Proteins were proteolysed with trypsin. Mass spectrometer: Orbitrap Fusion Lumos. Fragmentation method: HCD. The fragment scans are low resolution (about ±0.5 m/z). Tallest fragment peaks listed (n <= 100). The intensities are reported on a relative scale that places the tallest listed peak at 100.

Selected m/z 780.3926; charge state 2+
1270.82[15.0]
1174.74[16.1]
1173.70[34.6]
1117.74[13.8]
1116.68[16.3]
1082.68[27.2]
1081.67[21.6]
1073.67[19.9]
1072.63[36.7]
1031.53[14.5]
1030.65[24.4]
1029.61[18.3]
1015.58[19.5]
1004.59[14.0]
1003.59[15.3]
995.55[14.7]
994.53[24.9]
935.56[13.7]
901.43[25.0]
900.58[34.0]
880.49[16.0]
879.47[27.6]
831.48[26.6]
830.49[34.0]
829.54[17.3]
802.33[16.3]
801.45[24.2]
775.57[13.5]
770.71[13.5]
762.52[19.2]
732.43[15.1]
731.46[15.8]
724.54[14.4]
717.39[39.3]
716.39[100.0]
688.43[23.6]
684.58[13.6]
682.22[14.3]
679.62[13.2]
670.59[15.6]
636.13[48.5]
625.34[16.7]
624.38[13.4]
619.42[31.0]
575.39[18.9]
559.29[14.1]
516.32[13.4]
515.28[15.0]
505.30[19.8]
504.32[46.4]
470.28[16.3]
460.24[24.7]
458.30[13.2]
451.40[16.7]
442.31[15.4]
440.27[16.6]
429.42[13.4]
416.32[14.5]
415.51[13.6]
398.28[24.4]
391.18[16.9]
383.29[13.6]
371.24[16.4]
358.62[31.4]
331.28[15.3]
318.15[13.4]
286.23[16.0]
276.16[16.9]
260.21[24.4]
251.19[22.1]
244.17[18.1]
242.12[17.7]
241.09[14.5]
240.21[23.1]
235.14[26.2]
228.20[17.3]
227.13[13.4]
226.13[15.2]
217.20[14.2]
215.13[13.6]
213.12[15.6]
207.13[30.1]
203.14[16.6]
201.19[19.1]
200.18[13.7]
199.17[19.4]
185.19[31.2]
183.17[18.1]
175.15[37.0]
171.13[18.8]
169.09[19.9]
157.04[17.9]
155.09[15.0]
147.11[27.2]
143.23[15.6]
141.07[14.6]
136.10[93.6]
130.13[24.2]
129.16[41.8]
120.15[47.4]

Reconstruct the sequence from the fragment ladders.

The neutral mass calculated from the precursor m/z 780.3926 and charge 2+ is 1558.771 Da.

y ions, from the C-terminus, starting at water plus a proton (19.018):
y1 147.11: +128.09 = K/Q
y2 260.21: +113.10 = L/I
y3 331.28: +71.07 = A
y5 575.39: +244.11 = a gap that fits D + E, or F + P, or L/I + M, or M(+15.99) + P (order open)
y6 688.43: +113.04 = L/I
y7 801.45: +113.02 = L/I
y8 900.58: +99.13 = V
y9 1015.58: +115.00 = D
y10 1072.63: +57.05 = G
y11 1173.70: +101.07 = T
y12 1270.82: +97.12 = P
The whole peptide (MH+) lies 288.96 above the last y ion, matching a gap that fits C(+57.02) + E (order open)

These steps get as far as [gap 288.96]PTGDVLL[gap 244.11]AL(K/Q), leaving the gaps open. Read L as L or I.

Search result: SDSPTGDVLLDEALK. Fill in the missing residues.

288.96: SDS, 289.091 by calculation
244.11: DE, 244.070 by calculation
Its calculated mass is 1558.773 Da, and the precursor gives 1558.771.

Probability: 0.99
Labelled peaks:
y(1)-18 129.16
y(1) 147.11
a(2) 175.15
b(2) 203.14
y(2) 260.21
y(3) 331.28
y(4) or a(5) 460.24
b(5)-18 470.28
y(5) 575.39
y(12)(2+) 636.13
y(13)(2+) 679.62
y(6) 688.43
y(7) 801.45
y(8) 900.58
y(8) M+1 901.43
y(9) 1015.58
y(10) 1072.63
y(10) M+1 1073.67
y(11) 1173.70
y(11) M+1 1174.74
y(12) 1270.82